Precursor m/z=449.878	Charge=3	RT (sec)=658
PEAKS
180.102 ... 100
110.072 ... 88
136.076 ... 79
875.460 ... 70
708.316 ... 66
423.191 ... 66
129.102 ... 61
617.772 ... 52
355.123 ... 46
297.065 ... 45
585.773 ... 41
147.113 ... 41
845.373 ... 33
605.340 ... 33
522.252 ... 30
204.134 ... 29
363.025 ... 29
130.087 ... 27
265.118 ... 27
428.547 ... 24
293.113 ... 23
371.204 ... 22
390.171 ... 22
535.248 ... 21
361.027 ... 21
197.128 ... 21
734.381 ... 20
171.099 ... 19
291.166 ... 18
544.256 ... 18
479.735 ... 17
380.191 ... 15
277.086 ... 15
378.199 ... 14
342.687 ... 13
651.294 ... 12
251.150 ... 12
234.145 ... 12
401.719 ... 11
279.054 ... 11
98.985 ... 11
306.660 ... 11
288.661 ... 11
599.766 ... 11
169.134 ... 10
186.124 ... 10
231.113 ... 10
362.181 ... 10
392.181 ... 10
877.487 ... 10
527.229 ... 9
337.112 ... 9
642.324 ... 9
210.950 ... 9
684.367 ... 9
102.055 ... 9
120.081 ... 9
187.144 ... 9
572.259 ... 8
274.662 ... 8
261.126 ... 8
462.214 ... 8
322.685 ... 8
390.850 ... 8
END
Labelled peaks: {"y(1) +K": 147.11, "y(2) +G": 204.13, "y(3) +S": 291.17, "y(4) +S": 378.20, "y(6) +GS": 522.25, "y(7) +E": 651.29, "y(8) +G": 708.32, "y(9) +H": 845.37, "y(9)++": 423.19, "y(10)++ +L": 479.74, "y(11)++ +E": 544.26, "y(12)++ +M(ox)": 617.77, "b(2) +LM(ox)": 261.13, "b(3) +E": 390.17, "y(1)-H2O": 129.10, "y(1)-NH3": 130.09, "y(2)-H2O": 186.12, "y(11)-H2O++": 535.25, "y(12)-CH4SO++": 585.77, "b(2)-CH4SO": 197.13, "p-CH4SO+++": 428.55, "int ELH-H2O": 362.18, "int ELH": 380.19, "int M(ox)ELH": 527.23, "imm(E)": 102.06, "imm(H)": 110.07}
Likeliest peptide: LM(ox)ELHGEGSSSGK - very strong
Modifications: oxidation on M2
Molecular formula: C54H90N16O22S
Share of listed intensity explained: 49%
Cleavages seen: 11 of 12
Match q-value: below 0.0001
Source protein: Small ribosomal subunit protein eS1 (RPS3A, P61247)
Species: Homo sapiens

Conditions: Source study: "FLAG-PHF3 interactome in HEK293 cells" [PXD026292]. Sampled organism(s): Homo sapiens. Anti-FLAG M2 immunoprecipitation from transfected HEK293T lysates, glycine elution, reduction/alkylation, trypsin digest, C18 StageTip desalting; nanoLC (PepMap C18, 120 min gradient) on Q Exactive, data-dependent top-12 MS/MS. Recorded for this sample: strain: HEK293T; material: cells (anti-FLAG immunoprecipitate); time: 48 h after transfection; extract: glycine eluate, trypsin digest. The protease used was trypsin. The fragmentation method was HCD, and the measurements were made on Q Exactive.